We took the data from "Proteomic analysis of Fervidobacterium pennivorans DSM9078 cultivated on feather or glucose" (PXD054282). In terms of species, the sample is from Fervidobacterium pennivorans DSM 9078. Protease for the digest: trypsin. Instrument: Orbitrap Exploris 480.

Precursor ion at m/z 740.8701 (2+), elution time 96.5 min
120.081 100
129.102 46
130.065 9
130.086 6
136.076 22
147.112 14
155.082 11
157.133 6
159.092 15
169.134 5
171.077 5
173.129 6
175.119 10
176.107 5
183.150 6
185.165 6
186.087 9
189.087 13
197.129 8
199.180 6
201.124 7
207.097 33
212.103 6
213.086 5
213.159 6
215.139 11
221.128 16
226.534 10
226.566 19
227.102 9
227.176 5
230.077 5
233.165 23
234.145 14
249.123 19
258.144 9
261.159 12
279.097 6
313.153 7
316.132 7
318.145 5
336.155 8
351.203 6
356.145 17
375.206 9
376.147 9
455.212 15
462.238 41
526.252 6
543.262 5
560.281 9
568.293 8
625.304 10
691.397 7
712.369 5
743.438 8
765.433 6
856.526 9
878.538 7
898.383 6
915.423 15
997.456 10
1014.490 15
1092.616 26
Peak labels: 207.097 y2; 261.159 b2; 375.206 b3; 560.281 b5; 915.423 b8; 1014.490 b9; 189.087 y2-H2O; 336.155 y3-H2O; 543.262 b5-NH3; 898.383 b8-NH3; 997.456 b9-NH3; 233.165 a2; 356.145 internal-PEE; 455.212 internal-PEEV; 120.081 imm F
Likeliest peptide: FLNANPEEVIFTS, 99%
Calculated mass: 1479.7246 Da; Protein: Cysteine desulfurase (Ferpe_1680, H9UDZ5); Taxon: Fervidobacterium pennivorans; Observed mass: 1479.726 Da; Stretches of unproven order: F1-L2, A4-N5, P6-E8, I10-F11, T12-S13